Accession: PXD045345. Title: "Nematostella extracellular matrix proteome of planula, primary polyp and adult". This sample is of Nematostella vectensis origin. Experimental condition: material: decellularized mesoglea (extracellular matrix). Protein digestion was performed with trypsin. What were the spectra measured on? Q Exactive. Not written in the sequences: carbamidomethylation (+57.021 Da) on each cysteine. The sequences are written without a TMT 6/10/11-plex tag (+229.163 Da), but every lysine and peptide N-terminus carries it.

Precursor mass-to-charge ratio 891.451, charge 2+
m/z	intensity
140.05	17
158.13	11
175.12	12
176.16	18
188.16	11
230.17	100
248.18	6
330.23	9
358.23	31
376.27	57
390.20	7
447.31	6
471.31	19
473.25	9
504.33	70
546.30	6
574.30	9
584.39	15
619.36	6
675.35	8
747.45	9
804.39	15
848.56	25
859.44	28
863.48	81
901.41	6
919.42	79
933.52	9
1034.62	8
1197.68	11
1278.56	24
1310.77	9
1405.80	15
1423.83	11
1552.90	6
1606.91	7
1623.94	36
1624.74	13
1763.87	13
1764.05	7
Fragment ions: 230.17 whole tag, 376.27 y1, 447.31 y2, 473.25 b2, 504.33 y3, 546.30 a3, 574.30 b3, 619.36 y4, 675.35 b4, 804.39 b5, 863.48 y6, 901.41 b6-H2O, 919.42 b6, 1278.56 b9
Peptide call: ENTTEDPFDGAK [high]
Mods: only the fixed ones; Intensity explained: 57%; Cleavages seen: 9 of 11; Observed mass: 1780.887 Da; Stretches of unproven order: E1-N2, P7-F8